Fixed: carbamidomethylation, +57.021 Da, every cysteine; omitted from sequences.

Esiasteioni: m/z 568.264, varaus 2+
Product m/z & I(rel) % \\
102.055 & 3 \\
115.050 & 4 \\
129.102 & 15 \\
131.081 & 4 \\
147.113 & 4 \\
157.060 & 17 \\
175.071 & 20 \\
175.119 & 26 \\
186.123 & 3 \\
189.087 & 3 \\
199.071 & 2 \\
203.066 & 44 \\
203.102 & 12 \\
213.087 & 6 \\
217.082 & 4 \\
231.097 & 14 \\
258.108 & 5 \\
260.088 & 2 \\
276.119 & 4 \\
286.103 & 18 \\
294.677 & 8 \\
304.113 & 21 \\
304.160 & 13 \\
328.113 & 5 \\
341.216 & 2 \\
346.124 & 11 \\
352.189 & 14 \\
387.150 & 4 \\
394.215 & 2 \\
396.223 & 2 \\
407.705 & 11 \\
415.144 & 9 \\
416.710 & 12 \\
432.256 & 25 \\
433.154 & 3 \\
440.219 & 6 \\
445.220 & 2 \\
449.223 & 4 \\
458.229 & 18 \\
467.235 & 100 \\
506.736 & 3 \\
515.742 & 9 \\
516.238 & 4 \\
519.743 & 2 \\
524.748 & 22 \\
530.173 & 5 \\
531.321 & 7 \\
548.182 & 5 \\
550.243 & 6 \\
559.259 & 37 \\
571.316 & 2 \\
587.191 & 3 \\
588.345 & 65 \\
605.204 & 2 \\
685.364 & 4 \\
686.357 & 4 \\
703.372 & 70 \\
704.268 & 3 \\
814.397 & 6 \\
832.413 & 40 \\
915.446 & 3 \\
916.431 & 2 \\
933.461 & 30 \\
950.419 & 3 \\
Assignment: SDTEDGVKER, 99%
Modified residues: none; Calculated mass: 1134.5153 Da; Intensity explained: 88%; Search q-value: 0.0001; From protein: Uncharacterized protein (AXG93_163s1270, A0A176VCA7); Order not fixed by the main ion series: none
Fragment assignments:
- 467.235: y8^2
- 703.372: y6
- 588.345: y5
- 203.066: b2
- 832.413: y7
- 559.259: p-18^2
- 933.461: y8
- 175.119: y1
- 432.256: y3
- 524.748: y9^2
- 304.113: b3
- 175.071: a2
- 286.103: b3-18
- 458.229: y8-18^2
- 352.189: y6^2
- 231.097: internal TE
- 304.160: y2
- 203.102: internal TE-28
- 416.710: y7^2
- 407.705: y7-18^2
- 346.124: internal DTE
- 415.144: b4-18
- 515.742: y9-18^2
- 294.677: y5^2
- 531.321: y4
- 814.397: y7-18
- 213.087: internal TE-18
- 530.173: b5-18
- 548.182: b5
- 328.113: internal DTE-18
- 276.119: a3
- 685.364: y6-18
- 217.082: internal DT
- 516.238: y9-17^2
- 102.055: Imm-E
- 189.087: internal DT-28
- 915.446: y8-18
- 433.154: b4
- 587.191: b6-18
- 704.268: b7
- 199.071: internal DT-18
- 605.204: b6
- 571.316: y5-17
- 916.431: y8-17

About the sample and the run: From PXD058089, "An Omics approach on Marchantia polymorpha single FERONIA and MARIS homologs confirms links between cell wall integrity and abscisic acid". The sample derives from Marchantia polymorpha. Digestion protease: trypsin. Fragmentation: HCD; instrument: Q Exactive Plus.